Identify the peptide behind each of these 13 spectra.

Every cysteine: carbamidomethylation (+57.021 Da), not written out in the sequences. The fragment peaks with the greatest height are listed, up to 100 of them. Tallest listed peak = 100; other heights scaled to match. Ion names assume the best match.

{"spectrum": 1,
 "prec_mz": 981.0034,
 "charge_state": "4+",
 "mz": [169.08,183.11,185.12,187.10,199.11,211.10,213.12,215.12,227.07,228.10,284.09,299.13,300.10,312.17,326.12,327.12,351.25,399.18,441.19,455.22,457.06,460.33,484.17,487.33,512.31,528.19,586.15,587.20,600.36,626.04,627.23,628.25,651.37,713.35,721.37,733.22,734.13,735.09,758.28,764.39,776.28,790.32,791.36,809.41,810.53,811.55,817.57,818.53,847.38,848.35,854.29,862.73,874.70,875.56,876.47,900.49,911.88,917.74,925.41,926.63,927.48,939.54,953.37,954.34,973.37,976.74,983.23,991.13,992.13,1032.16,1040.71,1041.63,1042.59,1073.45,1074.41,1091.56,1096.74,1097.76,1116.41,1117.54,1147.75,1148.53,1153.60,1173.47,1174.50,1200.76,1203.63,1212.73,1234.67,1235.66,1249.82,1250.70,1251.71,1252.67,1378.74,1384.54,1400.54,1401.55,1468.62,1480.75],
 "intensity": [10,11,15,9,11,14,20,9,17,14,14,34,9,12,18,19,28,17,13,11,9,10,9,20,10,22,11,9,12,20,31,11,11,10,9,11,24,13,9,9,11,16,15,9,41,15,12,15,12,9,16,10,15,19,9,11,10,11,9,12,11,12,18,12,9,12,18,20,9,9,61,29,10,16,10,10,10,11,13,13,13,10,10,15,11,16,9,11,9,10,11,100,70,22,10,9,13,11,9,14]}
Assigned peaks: 351.25 -> y3, 487.33 -> y4, 600.36 -> y5, 810.53 -> y7, 939.54 -> y8, 1153.60 -> y10, 1250.70 -> y11, 626.04 -> y11^2+, 1378.74 -> y12, 991.13 -> y17^2+, 1147.75 -> y20^2+, 327.12 -> b2, 854.29 -> b7, 953.37 -> b8, 1116.41 -> b9, 1173.47 -> b10, 1384.54 -> b24^2+, 299.13 -> a2, 925.41 -> a8, 1040.71 -> y9 or y18^2+, 976.74 -> p-H2O^4+, 811.55 -> y7 isotope, 954.34 -> b8 isotope, 1174.50 -> b10 isotope, 1251.71 -> y11 isotope
Top hit: YYPTAEEVYGPEVETIVQEEDTQPLTEPIIK(+8.01)PVK(+8.01)
Certainty: very high, 99%
Elemental formula: C166[13C]12H274N34[15N]4O60

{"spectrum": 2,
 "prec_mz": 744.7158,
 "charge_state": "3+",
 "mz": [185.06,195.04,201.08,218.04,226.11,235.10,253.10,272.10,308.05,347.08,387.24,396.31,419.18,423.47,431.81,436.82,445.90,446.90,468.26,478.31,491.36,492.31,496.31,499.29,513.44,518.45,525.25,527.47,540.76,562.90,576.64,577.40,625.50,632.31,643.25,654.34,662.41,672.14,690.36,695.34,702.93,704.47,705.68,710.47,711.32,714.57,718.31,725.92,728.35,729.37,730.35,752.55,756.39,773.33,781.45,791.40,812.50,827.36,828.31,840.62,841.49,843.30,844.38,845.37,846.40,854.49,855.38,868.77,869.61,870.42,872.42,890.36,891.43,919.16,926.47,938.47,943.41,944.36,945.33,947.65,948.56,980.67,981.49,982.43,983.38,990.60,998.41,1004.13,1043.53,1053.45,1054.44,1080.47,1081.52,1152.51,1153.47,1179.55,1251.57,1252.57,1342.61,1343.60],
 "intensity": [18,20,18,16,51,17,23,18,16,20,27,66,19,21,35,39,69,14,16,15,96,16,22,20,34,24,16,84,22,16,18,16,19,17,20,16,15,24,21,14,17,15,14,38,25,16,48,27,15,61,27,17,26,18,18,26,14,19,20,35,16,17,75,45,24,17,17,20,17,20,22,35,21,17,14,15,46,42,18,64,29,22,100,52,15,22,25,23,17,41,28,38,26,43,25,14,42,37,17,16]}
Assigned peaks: 226.11 -> y2, 396.31 -> y4, 525.25 -> y5, 729.37 -> y7, 844.38 -> y8, 981.49 -> y9, 491.36 -> y9^2+, 1080.47 -> y10, 540.76 -> y10^2+, 1179.55 -> y11, 1342.61 -> y12, 840.62 -> y15^2+, 272.10 -> b3, 690.36 -> b7, 791.40 -> b8, 890.36 -> b9, 445.90 -> b9^2+, 1053.45 -> b10, 527.47 -> b10^2+, 1152.51 -> b11, 576.64 -> b11^2+, 1251.57 -> b12, 695.34 -> b13^2+, 752.55 -> b14^2+, 854.49 -> b16^2+, 919.16 -> b17^2+, 947.65 -> b18^2+, 1004.13 -> b19^2+, 827.36 -> y8-NH3, 773.33 -> b8-H2O, 872.42 -> b9-H2O, 654.34 -> y6-H2O or y18^3+, 730.35 -> y7 isotope, 845.37 -> y8 isotope, 891.43 -> b9 isotope, 982.43 -> y9 isotope, 1054.44 -> b10 isotope, 1081.52 -> y10 isotope, 1153.47 -> b11 isotope, 1252.57 -> b12 isotope, 1343.60 -> y12 isotope
Top hit: TGISHGHTVYVVHDGFEGLAK(+8.01)
Certainty: very high, 99%
Elemental formula: C94[13C]6H150N26[15N]2O30

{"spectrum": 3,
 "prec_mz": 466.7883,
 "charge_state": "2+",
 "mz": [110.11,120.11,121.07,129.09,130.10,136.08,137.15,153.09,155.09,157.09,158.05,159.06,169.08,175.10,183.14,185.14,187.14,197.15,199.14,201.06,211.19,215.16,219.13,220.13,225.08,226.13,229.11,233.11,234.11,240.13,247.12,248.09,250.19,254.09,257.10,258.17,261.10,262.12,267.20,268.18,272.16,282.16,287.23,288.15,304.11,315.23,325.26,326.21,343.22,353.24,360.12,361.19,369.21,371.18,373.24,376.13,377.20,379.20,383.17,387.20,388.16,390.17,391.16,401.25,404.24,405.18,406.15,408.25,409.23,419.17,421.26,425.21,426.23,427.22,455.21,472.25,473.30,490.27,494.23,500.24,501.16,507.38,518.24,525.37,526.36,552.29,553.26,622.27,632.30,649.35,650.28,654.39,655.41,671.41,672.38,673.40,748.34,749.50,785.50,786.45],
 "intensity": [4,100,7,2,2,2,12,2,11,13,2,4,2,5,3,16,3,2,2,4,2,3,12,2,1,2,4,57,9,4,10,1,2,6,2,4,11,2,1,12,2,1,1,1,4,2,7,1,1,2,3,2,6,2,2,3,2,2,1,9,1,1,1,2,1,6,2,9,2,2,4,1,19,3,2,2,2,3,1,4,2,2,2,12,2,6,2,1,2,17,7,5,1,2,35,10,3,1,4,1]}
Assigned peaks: 155.09 -> y1, 268.18 -> y2, 369.21 -> y3, 426.23 -> y4, 525.37 -> y5, 672.38 -> y6, 785.50 -> y7, 261.10 -> b2, 137.15 -> y1-H2O, 250.19 -> y2-H2O, 654.39 -> y6-H2O, 233.11 -> a2, 408.25 -> b3 or y4-H2O, 427.22 -> y4 isotope, 526.36 -> y5 isotope, 655.41 -> y6-H2O isotope, 673.40 -> y6 isotope, 786.45 -> y7 isotope
Top hit: FIFVGTLK(+8.01)
Certainty: very high, 99%
Elemental formula: C41[13C]6H73N7[15N]2O10

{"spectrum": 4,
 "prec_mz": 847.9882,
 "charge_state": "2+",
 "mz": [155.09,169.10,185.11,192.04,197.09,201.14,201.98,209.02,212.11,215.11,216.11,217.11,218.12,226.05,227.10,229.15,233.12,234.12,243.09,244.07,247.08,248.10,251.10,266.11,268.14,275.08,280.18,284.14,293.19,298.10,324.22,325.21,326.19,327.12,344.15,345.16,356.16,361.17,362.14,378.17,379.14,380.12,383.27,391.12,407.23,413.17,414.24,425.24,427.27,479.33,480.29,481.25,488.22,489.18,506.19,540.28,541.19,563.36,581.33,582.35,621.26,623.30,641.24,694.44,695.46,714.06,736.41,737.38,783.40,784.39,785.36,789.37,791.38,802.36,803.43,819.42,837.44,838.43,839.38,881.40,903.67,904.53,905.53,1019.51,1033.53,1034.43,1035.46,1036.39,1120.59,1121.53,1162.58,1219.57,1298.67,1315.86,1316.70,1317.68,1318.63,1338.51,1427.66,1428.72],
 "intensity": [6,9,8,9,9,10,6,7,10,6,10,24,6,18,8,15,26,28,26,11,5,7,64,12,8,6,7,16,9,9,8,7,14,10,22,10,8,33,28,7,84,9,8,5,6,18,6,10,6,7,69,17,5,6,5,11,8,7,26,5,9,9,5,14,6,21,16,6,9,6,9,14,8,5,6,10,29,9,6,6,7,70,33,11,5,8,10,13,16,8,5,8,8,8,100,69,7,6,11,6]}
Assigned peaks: 155.09 -> y1, 284.14 -> y2, 383.27 -> y3, 480.29 -> y4, 581.33 -> y5, 694.44 -> y6, 904.53 -> y8, 1019.51 -> y9, 1120.59 -> y10, 1219.57 -> y11, 1316.70 -> y12, 251.10 -> b2, 379.14 -> b3, 791.38 -> b7, 266.11 -> y2-H2O, 563.36 -> y5-H2O, 1298.67 -> y12-H2O, 233.12 -> b2-H2O, 234.12 -> b2-NH3, 361.17 -> b3-H2O, 380.12 -> b3 isotope, 481.25 -> y4 isotope, 582.35 -> y5 isotope, 695.46 -> y6 isotope, 905.53 -> y8 isotope, 1121.53 -> y10 isotope, 1317.68 -> y12 isotope
Top hit: NK(+8.01)QPVTDPLLTPVEK(+8.01)
Certainty: very high, 99%
Elemental formula: C63[13C]12H127N15[15N]4O24

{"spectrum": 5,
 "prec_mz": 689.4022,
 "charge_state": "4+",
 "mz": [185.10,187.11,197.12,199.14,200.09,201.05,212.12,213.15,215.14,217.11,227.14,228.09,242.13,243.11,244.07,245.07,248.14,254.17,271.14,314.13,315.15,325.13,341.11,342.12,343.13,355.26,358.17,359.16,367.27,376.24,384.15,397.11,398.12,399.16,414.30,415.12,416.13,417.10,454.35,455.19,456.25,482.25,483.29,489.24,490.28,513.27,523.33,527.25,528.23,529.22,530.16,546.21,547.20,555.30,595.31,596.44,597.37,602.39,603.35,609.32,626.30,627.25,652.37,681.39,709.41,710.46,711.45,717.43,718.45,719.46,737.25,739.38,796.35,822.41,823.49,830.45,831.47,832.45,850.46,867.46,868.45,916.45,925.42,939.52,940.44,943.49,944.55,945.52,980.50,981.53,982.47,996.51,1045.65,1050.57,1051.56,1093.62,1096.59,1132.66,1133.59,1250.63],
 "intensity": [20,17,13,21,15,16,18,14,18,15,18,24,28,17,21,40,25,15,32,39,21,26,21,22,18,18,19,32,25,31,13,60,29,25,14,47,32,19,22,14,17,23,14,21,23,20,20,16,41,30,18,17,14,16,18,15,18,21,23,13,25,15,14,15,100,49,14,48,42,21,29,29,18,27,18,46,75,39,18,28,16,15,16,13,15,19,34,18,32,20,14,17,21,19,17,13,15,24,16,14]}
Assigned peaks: 254.17 -> y2, 367.27 -> y3, 523.33 -> y5, 652.37 -> y6, 709.41 -> y7, 822.41 -> y8, 1050.57 -> y10, 1250.63 -> y12, 831.47 -> y16^2+, 944.55 -> y18^2+, 271.14 -> b3, 384.15 -> b4, 513.27 -> b5, 626.30 -> b6, 739.38 -> b7, 867.46 -> b8, 980.50 -> b9, 1093.62 -> b10, 717.43 -> b13^2+, 609.32 -> b6-NH3, 850.46 -> b8-NH3, 710.46 -> y7 isotope, 823.49 -> y8 isotope, 868.45 -> b8 isotope, 981.53 -> b9 isotope
Top hit: AAQIELLQLLVQIAAENNLGEGVIVK(+8.01)
Certainty: very high, 99%
Elemental formula: C117[13C]6H212N30[15N]2O38

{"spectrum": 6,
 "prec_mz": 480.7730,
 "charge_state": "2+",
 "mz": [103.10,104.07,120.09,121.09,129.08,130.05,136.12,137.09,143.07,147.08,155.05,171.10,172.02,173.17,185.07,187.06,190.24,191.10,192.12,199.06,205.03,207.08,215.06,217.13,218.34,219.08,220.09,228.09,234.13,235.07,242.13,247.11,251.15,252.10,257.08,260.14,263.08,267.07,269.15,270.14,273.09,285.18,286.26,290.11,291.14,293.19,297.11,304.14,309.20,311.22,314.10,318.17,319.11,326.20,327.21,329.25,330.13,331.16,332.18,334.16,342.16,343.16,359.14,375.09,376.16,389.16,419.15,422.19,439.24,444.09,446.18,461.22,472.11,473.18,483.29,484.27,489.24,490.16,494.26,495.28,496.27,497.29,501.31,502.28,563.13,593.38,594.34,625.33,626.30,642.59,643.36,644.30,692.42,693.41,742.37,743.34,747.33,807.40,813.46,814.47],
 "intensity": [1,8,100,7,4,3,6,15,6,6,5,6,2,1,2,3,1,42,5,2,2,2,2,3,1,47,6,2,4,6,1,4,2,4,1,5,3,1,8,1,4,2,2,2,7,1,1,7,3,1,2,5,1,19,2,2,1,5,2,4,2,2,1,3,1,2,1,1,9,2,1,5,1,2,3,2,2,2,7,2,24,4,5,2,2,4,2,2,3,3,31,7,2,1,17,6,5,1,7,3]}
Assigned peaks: 155.05 -> y1, 269.15 -> y2, 326.20 -> y3, 439.24 -> y4, 496.27 -> y5, 643.36 -> y6, 742.37 -> y7, 813.46 -> y8, 219.08 -> b2, 318.17 -> b3, 137.09 -> y1-H2O, 252.10 -> y2-NH3, 626.30 -> y6-NH3, 191.10 -> a2, 494.26 -> a5, 497.29 -> y5 isotope, 644.30 -> y6 isotope, 743.34 -> y7 isotope, 814.47 -> y8 isotope
Top hit: FAVFGLGNK(+8.01)
Certainty: very high, 99%
Elemental formula: C40[13C]6H69N9[15N]2O11

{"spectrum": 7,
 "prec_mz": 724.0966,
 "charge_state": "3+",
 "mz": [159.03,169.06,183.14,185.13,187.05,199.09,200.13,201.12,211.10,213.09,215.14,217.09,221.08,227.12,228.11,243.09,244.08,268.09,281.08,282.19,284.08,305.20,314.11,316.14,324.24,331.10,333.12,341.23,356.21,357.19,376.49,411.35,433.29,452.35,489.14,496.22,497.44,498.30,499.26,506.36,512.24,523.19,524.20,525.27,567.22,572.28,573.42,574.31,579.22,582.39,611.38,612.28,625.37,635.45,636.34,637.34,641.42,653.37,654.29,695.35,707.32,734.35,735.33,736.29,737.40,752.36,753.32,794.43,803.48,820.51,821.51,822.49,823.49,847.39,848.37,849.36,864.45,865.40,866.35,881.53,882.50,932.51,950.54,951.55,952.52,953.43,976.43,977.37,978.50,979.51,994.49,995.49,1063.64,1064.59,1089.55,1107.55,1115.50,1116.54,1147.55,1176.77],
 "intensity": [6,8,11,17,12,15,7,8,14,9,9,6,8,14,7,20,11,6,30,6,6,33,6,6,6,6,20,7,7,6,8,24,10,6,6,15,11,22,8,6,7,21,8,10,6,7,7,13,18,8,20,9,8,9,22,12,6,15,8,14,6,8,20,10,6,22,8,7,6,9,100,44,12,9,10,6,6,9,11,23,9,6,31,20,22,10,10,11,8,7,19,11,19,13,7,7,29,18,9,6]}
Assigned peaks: 185.13 -> y1, 498.30 -> y4, 611.38 -> y5, 821.51 -> y7, 950.54 -> y8, 1063.64 -> y9, 1176.77 -> y10, 752.36 -> b7, 865.40 -> b8, 994.49 -> b9, 1107.55 -> b10, 281.08 -> y2-NH3, 803.48 -> y7-H2O, 932.51 -> y8-H2O, 523.19 -> b5-NH3, 734.35 -> b7-H2O, 735.33 -> b7-NH3, 976.43 -> b9-H2O, 1089.55 -> b10-H2O, 512.24 -> a5, 411.35 -> y3 or y7^2+, 653.37 -> b6 or y11^2+, 499.26 -> y4 isotope, 524.20 -> b5-NH3 isotope, 612.28 -> y5 isotope, 736.29 -> b7-NH3 isotope, 753.32 -> b7 isotope, 822.49 -> y7 isotope, 951.55 -> y8 isotope, 995.49 -> b9 isotope, 1064.59 -> y9 isotope
Top hit: QPENALVLELLEPLLSIIR(+10.01)
Certainty: very high, 99%
Elemental formula: C93[13C]6H170N20[15N]4O29

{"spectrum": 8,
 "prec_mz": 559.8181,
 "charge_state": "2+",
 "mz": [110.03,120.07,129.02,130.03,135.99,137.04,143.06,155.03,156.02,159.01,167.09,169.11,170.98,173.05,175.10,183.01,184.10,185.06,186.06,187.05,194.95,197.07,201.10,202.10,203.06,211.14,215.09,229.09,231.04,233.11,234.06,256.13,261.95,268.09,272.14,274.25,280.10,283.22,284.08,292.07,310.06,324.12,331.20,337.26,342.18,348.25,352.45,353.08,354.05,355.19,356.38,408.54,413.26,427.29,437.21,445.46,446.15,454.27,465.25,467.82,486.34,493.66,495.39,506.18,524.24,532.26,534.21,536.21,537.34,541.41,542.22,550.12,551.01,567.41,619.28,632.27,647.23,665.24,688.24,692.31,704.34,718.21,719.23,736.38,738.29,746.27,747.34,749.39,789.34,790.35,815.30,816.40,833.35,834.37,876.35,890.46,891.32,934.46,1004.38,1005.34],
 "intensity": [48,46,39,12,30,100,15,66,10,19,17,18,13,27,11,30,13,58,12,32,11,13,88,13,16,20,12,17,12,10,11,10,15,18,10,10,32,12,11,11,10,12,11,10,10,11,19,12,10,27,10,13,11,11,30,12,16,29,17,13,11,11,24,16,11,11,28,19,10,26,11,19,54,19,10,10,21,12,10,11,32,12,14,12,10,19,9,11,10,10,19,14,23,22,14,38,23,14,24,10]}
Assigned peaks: 155.03 -> y1, 355.19 -> y3, 454.27 -> y4, 567.41 -> y5, 704.34 -> y6, 890.46 -> y8, 495.39 -> y9^2+, 229.09 -> b2, 665.24 -> b6, 137.04 -> y1-H2O, 647.23 -> b6-H2O, 746.27 -> b7-H2O, 201.10 -> a2, 268.09 -> y2 or b3-H2O, 833.35 -> y7 or b8-H2O, 551.01 -> p-H2O^2+, 110.03 -> imm. H, 747.34 -> b7-H2O isotope, 891.32 -> y8 isotope
Top hit: EVGEHLVSIK(+8.01)
Certainty: very high, 99%
Elemental formula: C43[13C]6H83N11[15N]2O16

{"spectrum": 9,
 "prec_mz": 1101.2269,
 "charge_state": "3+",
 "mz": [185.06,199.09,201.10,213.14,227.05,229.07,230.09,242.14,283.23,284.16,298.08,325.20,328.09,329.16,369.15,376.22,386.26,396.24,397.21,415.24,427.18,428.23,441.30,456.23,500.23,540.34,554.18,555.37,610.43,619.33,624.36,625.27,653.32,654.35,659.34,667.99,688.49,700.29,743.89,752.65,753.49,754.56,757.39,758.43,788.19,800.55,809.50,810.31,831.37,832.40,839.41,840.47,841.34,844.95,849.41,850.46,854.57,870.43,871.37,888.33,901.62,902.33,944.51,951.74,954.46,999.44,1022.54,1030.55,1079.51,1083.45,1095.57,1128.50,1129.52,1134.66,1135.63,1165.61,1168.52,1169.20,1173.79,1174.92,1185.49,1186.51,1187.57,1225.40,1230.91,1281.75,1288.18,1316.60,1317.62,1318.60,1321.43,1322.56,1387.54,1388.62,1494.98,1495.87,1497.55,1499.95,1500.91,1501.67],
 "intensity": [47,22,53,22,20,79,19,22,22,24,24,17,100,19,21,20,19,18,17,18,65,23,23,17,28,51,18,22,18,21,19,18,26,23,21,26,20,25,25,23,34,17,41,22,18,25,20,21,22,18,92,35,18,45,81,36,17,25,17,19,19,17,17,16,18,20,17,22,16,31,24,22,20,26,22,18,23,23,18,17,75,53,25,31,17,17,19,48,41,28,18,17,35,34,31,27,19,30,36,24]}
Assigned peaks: 185.06 -> y1, 500.23 -> y4, 700.29 -> y6, 757.39 -> y7, 870.43 -> y8, 999.44 -> y9, 1128.50 -> y10, 1185.49 -> y11, 1316.60 -> y12, 1387.54 -> y13, 201.10 -> b2, 667.99 -> b14^2+, 809.50 -> b17^2+, 844.95 -> b18^2+, 901.62 -> b19^2+, 1168.52 -> y11-NH3, 743.89 -> b16-H2O^2+, 800.55 -> b17-H2O^2+, 298.08 -> b3 or y2, 369.15 -> b4 or y3, 758.43 -> y7 isotope, 871.37 -> y8 isotope, 1129.52 -> y10 isotope, 1186.51 -> y11 isotope, 1317.62 -> y12 isotope, 1388.62 -> y13 isotope
Top hit: EAPADMGAHQGVAVLGIALIAMGEEIGAEMALR(+10.01)
Certainty: very high, 99%
Elemental formula: C135[13C]6H235N35[15N]4O45S3

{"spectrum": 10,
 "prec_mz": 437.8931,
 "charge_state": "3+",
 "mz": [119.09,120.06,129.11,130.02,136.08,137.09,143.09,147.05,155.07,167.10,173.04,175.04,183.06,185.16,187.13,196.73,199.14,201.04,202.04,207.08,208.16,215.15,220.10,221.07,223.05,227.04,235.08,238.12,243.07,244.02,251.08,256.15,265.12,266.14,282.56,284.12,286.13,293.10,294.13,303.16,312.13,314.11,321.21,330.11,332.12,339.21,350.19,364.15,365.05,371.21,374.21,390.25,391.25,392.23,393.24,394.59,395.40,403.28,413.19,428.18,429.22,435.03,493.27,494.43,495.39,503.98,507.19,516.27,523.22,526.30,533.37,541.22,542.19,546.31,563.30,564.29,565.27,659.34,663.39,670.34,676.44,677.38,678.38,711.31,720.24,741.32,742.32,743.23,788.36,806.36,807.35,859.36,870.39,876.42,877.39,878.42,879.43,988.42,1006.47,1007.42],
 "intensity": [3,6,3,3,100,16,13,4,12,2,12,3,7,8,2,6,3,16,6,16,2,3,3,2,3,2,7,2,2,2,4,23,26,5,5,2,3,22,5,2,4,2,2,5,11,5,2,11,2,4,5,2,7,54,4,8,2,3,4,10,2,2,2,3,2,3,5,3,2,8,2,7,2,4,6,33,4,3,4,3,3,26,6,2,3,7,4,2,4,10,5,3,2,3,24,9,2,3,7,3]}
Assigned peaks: 155.07 -> y1, 321.21 -> y2, 392.23 -> y3, 507.19 -> y4, 564.29 -> y5, 677.38 -> y6, 339.21 -> y6^2+, 806.36 -> y7, 877.39 -> y8, 293.10 -> y8^3+, 1006.47 -> y9, 143.09 -> b2, 546.31 -> y5-H2O, 136.08 -> imm. Y, 393.24 -> y3 isotope, 565.27 -> y5 isotope, 678.38 -> y6 isotope, 807.35 -> y7 isotope, 878.42 -> y8 isotope, 1007.42 -> y9 isotope
Top hit: AAYEAELGDAR(+10.01)K(+8.01)
Certainty: very high, 99%
Elemental formula: C43[13C]12H88N10[15N]6O20

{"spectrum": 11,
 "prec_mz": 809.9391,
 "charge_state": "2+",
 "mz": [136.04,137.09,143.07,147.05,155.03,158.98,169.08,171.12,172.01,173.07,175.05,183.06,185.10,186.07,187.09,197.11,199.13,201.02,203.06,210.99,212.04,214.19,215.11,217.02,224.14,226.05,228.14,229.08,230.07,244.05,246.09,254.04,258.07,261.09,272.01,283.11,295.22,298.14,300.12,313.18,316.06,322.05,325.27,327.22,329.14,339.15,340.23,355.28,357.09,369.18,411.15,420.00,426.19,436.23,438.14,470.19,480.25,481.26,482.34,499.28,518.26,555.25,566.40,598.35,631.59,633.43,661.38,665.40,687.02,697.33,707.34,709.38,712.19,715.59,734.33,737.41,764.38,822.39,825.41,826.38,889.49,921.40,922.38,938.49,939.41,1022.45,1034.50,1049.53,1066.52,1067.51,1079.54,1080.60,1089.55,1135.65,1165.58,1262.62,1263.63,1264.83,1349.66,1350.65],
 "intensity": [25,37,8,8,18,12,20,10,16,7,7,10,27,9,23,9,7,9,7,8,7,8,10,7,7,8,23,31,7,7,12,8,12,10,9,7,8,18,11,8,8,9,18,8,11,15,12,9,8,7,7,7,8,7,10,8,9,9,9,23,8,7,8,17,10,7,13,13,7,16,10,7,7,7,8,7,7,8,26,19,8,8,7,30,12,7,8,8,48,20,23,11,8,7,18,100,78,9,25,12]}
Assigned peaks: 185.10 -> y1, 313.18 -> y2, 499.28 -> y3, 598.35 -> y4, 697.33 -> y5, 825.41 -> y6, 938.49 -> y7, 1066.52 -> y8, 1165.58 -> y9, 1262.62 -> y10, 172.01 -> b2, 229.08 -> b3, 357.09 -> b4, 922.38 -> b9, 295.22 -> y2-H2O, 481.26 -> y3-H2O, 1049.53 -> y8-NH3, 155.03 -> b2-NH3, 210.99 -> b3-H2O, 339.15 -> b4-H2O, 436.23 -> b5-H2O, 201.02 -> a3, 329.14 -> a4, 426.19 -> a5, 158.98 -> imm. W, 939.41 -> y7 isotope, 1067.51 -> y8 isotope, 1263.63 -> y10 isotope
Top hit: GNGQPVQLQVVWQR(+10.01)
Certainty: very high, 99%
Elemental formula: C65[13C]6H113N19[15N]4O20

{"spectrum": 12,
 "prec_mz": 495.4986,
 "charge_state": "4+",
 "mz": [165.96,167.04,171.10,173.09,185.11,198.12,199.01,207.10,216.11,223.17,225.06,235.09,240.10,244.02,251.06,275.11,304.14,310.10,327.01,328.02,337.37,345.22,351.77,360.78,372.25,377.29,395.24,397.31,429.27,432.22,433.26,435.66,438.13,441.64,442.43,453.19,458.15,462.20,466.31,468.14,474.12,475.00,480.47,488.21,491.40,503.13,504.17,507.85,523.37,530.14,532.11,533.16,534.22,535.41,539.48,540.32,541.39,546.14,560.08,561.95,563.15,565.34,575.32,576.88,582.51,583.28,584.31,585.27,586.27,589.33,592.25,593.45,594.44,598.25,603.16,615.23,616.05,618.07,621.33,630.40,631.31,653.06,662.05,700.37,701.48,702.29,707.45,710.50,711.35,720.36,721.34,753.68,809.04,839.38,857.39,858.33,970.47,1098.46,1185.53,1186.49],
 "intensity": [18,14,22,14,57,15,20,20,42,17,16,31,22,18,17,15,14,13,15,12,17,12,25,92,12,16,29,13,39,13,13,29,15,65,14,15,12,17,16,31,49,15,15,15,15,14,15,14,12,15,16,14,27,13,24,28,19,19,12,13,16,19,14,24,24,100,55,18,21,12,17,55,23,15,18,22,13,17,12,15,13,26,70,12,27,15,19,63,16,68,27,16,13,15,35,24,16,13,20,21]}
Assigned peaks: 185.11 -> y1, 395.24 -> y3, 583.28 -> y5, 720.36 -> y6, 360.78 -> y6^2+, 857.39 -> y7, 429.27 -> y7^2+, 970.47 -> y8, 1185.53 -> y10, 593.45 -> y10^2+, 662.05 -> y11^2+, 710.50 -> y12^2+, 474.12 -> y12^3+, 216.11 -> b2, 561.95 -> b10^2+, 630.40 -> b11^2+, 565.34 -> y5-H2O, 839.38 -> y7-H2O, 199.01 -> b2-NH3, 198.12 -> y3^2+ or b2-H2O, 441.64 -> b8^2+ or y11^3+, 721.34 -> y6 isotope, 858.33 -> y7 isotope
Top hit: TNEQSPHSQIHHSTPIR(+10.01)
Certainty: very high, 99%
Elemental formula: C76[13C]6H129N25[15N]4O28

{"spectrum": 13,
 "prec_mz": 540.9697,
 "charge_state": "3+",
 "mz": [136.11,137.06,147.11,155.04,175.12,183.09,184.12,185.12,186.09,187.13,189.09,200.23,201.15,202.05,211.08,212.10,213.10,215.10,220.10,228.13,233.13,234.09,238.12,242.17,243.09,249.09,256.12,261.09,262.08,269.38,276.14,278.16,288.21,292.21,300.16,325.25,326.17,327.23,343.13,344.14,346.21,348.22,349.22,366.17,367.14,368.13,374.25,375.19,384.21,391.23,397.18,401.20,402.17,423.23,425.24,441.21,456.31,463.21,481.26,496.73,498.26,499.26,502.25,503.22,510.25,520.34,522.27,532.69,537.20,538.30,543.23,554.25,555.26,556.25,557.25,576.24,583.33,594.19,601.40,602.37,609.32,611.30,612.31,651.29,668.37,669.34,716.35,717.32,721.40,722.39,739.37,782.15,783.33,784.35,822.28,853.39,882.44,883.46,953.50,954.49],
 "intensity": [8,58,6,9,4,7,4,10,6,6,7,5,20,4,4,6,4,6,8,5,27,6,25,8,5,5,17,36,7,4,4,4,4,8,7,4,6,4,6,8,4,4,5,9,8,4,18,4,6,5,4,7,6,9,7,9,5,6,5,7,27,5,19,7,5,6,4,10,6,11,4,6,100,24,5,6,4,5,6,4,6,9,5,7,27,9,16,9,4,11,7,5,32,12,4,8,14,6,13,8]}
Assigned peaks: 155.04 -> y1, 256.12 -> y2, 384.21 -> y3, 441.21 -> y4, 555.26 -> y6, 668.37 -> y7, 783.33 -> y8, 882.44 -> y9, 238.12 -> b2, 611.30 -> b5, 739.37 -> b6, 953.50 -> b8, 137.06 -> y1-H2O, 366.17 -> y3-H2O, 423.23 -> y4-H2O, 537.20 -> y6-H2O, 538.30 -> y6-NH3, 220.10 -> b2-H2O, 721.40 -> b6-H2O, 722.39 -> b6-NH3, 498.26 -> y5 or b4, 136.11 -> imm. Y, 556.25 -> y6 isotope, 612.31 -> b5 isotope, 669.34 -> y7 isotope, 784.35 -> y8 isotope, 883.46 -> y9 isotope, 954.49 -> b8 isotope
Top hit: TK(+8.01)PYIQVDIGGGQTK(+8.01)
Certainty: very high, 99%
Elemental formula: C59[13C]12H117N15[15N]4O23

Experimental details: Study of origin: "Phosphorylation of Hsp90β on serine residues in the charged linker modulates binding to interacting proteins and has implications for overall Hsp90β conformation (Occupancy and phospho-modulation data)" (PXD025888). Biological source: Homo sapiens. Spectrometer: Orbitrap Fusion. The fragment scans are low resolution (about ±0.5 m/z).